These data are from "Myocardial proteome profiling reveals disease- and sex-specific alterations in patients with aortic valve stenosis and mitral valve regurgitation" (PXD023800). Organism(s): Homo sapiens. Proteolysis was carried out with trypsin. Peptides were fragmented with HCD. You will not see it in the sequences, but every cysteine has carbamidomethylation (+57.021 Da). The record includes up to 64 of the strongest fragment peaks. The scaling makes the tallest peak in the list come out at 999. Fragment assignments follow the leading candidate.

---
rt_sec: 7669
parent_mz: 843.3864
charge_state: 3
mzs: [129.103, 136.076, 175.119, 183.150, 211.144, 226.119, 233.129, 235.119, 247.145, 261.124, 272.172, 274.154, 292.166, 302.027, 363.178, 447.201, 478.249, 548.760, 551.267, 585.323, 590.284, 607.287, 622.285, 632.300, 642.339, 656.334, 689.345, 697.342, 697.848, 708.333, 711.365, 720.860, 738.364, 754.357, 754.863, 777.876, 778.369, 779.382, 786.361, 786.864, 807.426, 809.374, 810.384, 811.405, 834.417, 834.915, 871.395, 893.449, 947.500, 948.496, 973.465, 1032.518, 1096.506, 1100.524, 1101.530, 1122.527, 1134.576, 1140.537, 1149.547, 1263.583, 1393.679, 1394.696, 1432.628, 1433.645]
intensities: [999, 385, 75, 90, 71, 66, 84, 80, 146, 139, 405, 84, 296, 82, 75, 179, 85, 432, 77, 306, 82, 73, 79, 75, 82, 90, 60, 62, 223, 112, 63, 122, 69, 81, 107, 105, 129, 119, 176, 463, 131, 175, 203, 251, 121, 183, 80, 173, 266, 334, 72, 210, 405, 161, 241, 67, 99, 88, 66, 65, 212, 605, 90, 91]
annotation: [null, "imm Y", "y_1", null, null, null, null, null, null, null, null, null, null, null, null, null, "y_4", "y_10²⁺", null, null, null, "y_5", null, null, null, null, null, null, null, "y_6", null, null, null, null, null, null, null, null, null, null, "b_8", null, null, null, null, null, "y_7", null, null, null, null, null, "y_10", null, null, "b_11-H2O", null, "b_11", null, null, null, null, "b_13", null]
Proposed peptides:
  VAHIVTGEMDSYEPGAYTEGVM[Oxidation]R: strong, 90%
Formula: C108H166N28O38S2
Precursor error: +0.6 ppm
Backbone bonds with an ion: 8 of 22
Protein match: Catenin alpha-3 (CTNNA3, Q9UI47)
Residues: 547-569
Precursor neutral mass: 2527.137 Da
Stretches of unproven order: V1-E8, M9-S11, Y12-E13, P14-A16, G20-M22